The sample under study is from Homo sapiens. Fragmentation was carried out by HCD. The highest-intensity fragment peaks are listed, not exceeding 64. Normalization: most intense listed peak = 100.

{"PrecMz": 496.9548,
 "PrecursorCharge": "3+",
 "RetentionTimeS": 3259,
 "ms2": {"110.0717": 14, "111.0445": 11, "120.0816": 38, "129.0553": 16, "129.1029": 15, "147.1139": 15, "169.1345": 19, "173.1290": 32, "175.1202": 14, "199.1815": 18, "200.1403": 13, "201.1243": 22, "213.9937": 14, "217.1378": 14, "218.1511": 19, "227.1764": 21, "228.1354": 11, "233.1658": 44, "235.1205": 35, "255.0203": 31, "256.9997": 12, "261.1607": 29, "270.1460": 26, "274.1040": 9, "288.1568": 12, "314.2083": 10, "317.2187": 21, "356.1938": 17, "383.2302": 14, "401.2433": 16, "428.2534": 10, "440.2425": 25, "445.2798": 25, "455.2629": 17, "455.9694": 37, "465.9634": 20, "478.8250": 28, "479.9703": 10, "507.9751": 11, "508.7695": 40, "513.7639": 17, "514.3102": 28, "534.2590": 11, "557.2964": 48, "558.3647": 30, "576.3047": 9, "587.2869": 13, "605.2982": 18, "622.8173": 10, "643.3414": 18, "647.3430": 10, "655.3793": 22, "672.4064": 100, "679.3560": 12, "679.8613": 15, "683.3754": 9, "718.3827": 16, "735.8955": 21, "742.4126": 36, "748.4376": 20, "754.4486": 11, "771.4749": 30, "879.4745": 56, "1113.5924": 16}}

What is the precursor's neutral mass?
1487.843 Da, from (m/z − 1.00728) × 3.

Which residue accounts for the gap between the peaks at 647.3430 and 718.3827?
That is a gap of 71.0397, so it matches alanine (A) (residue mass 71.0371).

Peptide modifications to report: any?
No.

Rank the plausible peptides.
LFLSDAAVNLQVAK
Estimated confidence: 99%
Other candidates: -

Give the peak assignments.
imm(F) at 120.0816, y1-H2O at 129.1029, y1 at 147.1139, y2-H2O at 200.1403, y2-NH3 at 201.1243, y2 at 218.1511, a2 at 233.1658, b2 at 261.1607, int. SDA at 274.1040, y3 at 317.2187, int. NLQ at 356.1938, y4-NH3 at 428.2534, y4 at 445.2798, int. VNLQ at 455.2629, y5 at 558.3647, b5 at 576.3047, b6 at 647.3430, y6-NH3 at 655.3793, y6 at 672.4064, b7 at 718.3827, y7-NH3 at 754.4486, y7 at 771.4749

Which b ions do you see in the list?
b2, b5, b6 and b7.